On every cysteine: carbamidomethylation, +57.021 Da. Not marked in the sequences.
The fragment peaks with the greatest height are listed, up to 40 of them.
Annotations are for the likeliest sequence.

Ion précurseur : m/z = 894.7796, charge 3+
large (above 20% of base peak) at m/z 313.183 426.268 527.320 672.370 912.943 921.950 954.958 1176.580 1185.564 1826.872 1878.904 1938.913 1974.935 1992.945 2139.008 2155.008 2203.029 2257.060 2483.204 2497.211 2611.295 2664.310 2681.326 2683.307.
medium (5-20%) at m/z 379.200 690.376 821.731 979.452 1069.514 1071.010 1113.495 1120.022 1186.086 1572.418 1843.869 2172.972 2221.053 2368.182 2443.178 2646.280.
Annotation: no ion series assigned
Interpretation: no peptide assigned
Precursor neutral mass: 2681.317 Da

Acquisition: Sample organism: Homo sapiens. The protease used was trypsin. Tandem mass spectra were obtained on timsTOF Pro. Processing: isotope clusters collapsed and converted to charge 1; other peaks left as measured.